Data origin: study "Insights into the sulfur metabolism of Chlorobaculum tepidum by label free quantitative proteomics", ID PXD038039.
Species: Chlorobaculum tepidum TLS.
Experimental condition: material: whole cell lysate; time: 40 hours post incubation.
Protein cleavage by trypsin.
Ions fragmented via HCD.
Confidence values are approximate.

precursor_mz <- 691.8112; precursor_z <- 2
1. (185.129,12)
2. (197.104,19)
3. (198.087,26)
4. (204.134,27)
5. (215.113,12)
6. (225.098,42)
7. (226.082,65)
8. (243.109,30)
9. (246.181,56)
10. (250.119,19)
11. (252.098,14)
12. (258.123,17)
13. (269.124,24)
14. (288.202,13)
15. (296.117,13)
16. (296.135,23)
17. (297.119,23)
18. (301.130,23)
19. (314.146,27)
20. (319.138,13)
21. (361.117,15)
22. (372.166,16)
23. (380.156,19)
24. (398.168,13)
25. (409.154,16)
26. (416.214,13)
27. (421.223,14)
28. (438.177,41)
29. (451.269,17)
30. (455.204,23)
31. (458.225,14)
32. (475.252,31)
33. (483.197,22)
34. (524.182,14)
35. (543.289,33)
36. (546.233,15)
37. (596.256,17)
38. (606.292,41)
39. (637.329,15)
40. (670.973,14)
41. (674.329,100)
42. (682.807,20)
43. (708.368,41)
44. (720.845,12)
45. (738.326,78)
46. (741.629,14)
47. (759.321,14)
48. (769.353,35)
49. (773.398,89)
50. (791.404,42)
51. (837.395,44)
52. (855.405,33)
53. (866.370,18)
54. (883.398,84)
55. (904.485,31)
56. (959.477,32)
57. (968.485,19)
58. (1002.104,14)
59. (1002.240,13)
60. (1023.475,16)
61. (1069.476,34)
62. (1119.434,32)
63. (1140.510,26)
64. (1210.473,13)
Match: QNAWNYMNDVK - very high
Elemental formula: C60H87N17O19S; Precursor mass error: -0.5 ppm; Matched intensity: 41%; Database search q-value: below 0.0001; From protein: Ferric siderophore receptor, putative, TonB receptor family (CT1953, Q8KB41); Species: Chlorobaculum tepidum; Measured neutral mass: 1381.608 Da; Residues the ladder does not order: Q1-N2, N8-D9, V10-K11
Assignments: 883.398 (y(7)) | 226.082 (b(2)-NH3) | 246.181 (y(2)) | 225.098 (b(2)-H2O) | 606.292 (y(5)) | 769.353 (y(6)) | 1069.476 (y(8)) | 1119.434 (b(9)-H2O) | 475.252 (y(4)) | 243.109 (b(2)) | 314.146 (b(3)) | 1140.510 (y(9)) | 297.119 (b(3)-NH3) | 296.135 (b(3)-H2O) | 483.197 (b(4)-NH3) | 682.807 (precursor-H2O²⁺) | 866.370 (y(7)-NH3) | 596.256 (b(5)-H2O) | 409.154 (internal-NYM) | 372.166 (internal-NAW) | 361.117 (internal-MND) | 759.321 (b(6)-H2O) | 458.225 (y(4)-NH3) | 524.182 (internal-YMND) | 215.113 (a(2))
Another precursor seems to contribute: EGTQLM[+15.9949]AADYLR (2+), giving 288.202 (y(2)) | 451.269 (y(3)) | 637.329 (y(5)) | 708.368 (y(6)) | 855.405 (y(7)) | 968.485 (y(8))